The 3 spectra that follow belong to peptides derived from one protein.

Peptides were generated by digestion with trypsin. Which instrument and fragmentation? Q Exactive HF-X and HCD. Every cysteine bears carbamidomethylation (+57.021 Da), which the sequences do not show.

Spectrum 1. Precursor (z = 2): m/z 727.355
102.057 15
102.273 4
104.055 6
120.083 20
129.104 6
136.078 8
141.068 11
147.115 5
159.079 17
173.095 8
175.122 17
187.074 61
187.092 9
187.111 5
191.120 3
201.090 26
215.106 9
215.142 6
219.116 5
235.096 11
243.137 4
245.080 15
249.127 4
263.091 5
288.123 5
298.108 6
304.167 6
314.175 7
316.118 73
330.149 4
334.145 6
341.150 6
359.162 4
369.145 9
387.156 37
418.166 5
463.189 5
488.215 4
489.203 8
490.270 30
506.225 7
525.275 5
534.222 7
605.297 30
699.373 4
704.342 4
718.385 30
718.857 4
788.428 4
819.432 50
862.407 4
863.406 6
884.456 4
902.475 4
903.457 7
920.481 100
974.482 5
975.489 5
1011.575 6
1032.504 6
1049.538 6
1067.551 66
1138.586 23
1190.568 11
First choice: ADEAFTTLDSVER
Confidence: 99%
Marked peaks:
102.057 15 immonium E
102.273 4 none
104.055 6 none
120.083 20 immonium F
129.104 6 none
136.078 8 none
141.068 11 none
147.115 5 none
159.079 17 a2
173.095 8 internal EA-CO
175.122 17 y1
187.074 61 b2
187.092 9 none
187.111 5 internal SV
191.120 3 internal AF-CO
201.090 26 internal EA
215.106 9 none
215.142 6 internal TL
219.116 5 internal AF
235.096 11 none
243.137 4 none
245.080 15 internal DE
249.127 4 internal FT
263.091 5 none
288.123 5 a3
298.108 6 b3-H2O
304.167 6 y2
314.175 7 none
316.118 73 b3
330.149 4 none
334.145 6 none
341.150 6 none
359.162 4 a4
369.145 9 b4-H2O
387.156 37 b4
418.166 5 none
463.189 5 internal DEAF
488.215 4 none
489.203 8 none
490.270 30 y4
506.225 7 none
525.275 5 y9-H2O²⁺
534.222 7 b5
605.297 30 y5
699.373 4 none
704.342 4 none
718.385 30 y6
718.857 4 none
788.428 4 none
819.432 50 y7
862.407 4 none
863.406 6 none
884.456 4 none
902.475 4 y8-H2O
903.457 7 y8-NH3
920.481 100 y8
974.482 5 none
975.489 5 none
1011.575 6 none
1032.504 6 none
1049.538 6 y9-H2O
1067.551 66 y9
1138.586 23 y10
1190.568 11 none

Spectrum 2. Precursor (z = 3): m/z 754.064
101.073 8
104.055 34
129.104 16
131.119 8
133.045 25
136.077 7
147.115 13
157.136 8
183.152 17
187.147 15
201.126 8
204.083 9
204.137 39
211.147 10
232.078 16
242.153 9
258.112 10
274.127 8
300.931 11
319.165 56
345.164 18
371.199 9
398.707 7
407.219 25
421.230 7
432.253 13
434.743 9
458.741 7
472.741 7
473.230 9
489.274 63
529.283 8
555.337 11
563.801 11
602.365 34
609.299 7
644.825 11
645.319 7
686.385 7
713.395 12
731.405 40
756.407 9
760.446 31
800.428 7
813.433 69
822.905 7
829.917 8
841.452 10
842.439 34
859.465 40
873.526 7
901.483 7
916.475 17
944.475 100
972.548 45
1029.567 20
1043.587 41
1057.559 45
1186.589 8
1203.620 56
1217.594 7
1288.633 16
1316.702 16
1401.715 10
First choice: LRGEVSNGMICALQELGIDGK
Confidence: 99%
Marked peaks:
101.073 8 immonium Q
104.055 34 immonium M
129.104 16 y1-H2O
131.119 8 none
133.045 25 immonium C(cam)
136.077 7 none
147.115 13 y1
157.136 8 none
183.152 17 none
187.147 15 none
201.126 8 none
204.083 9 internal CA-CO
204.137 39 y2
211.147 10 none
232.078 16 internal CA
242.153 9 internal LQ
258.112 10 internal QE
274.127 8 internal IC
300.931 11 none
319.165 56 y3
345.164 18 internal ICA
371.199 9 internal LQE
398.707 7 b8-NH3²⁺
407.219 25 b8²⁺
421.230 7 y8-H2O²⁺
432.253 13 y4
434.743 9 none
458.741 7 none
472.741 7 b9²⁺
473.230 9 none
489.274 63 y5
529.283 8 b10²⁺
555.337 11 b5
563.801 11 none
602.365 34 y6
609.299 7 b11²⁺
644.825 11 b12²⁺
645.319 7 none
686.385 7 none
713.395 12 y7-H2O
731.405 40 y7
756.407 9 b7
760.446 31 none
800.428 7 none
813.433 69 b8
822.905 7 none
829.917 8 b15²⁺
841.452 10 y8-H2O
842.439 34 y8-NH3
859.465 40 y8
873.526 7 none
901.483 7 none
916.475 17 a9
944.475 100 b9
972.548 45 y9
1029.567 20 a10
1043.587 41 y10
1057.559 45 b10
1186.589 8 y11-NH3
1203.620 56 y11
1217.594 7 b11
1288.633 16 b12
1316.702 16 y12
1401.715 10 b13

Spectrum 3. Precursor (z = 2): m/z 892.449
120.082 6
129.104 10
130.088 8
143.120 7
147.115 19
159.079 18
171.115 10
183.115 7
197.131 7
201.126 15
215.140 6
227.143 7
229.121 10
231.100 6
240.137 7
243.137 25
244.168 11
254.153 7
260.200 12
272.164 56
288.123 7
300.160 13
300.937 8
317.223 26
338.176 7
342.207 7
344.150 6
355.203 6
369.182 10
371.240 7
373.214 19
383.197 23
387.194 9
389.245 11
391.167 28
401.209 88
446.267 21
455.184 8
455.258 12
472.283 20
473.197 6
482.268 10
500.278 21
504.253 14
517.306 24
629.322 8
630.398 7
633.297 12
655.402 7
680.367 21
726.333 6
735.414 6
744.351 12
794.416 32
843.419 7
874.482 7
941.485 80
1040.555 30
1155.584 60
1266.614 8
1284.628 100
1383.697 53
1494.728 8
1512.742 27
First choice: TGIEVEDVFNYAEGIK
Confidence: 90%
Marked peaks:
120.082 6 immonium F
129.104 10 y1-H2O
130.088 8 y1-NH3
143.120 7 internal GI-CO
147.115 19 y1
159.079 18 b2
171.115 10 internal GI
183.115 7 none
197.131 7 none
201.126 15 internal EV-CO
215.140 6 internal IE-CO
227.143 7 none
229.121 10 internal EV
231.100 6 none
240.137 7 none
243.137 25 internal IE
244.168 11 a3
254.153 7 b3-H2O
260.200 12 y2
272.164 56 b3
288.123 7 none
300.160 13 internal GIE
300.937 8 none
317.223 26 y3
338.176 7 none
342.207 7 internal IEV
344.150 6 internal VED
355.203 6 none
369.182 10 none
371.240 7 none
373.214 19 a4
383.197 23 b4-H2O
387.194 9 none
389.245 11 none
391.167 28 none
401.209 88 b4
446.267 21 y4
455.184 8 none
455.258 12 none
472.283 20 a5
473.197 6 internal EVED
482.268 10 b5-H2O
500.278 21 b5
504.253 14 none
517.306 24 y5
629.322 8 b6
630.398 7 none
633.297 12 none
655.402 7 none
680.367 21 y6
726.333 6 none
735.414 6 none
744.351 12 b7
794.416 32 y7
843.419 7 b8
874.482 7 none
941.485 80 y8
1040.555 30 y9
1155.584 60 y10
1266.614 8 y11-H2O
1284.628 100 y11
1383.697 53 y12
1494.728 8 y13-H2O
1512.742 27 y13

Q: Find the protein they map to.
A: Phenylalanine--tRNA ligase beta subunit (pheT, A0A1D2L887, Brochothrix thermosphacta).

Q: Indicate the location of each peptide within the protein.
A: TGIEVEDVFNYAEGIK (29-44), LRGEVSNGMICALQELGIDGK (111-131), ADEAFTTLDSVER (293-305).

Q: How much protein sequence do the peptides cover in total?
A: Coverage by residue: 50 of 802 (6%).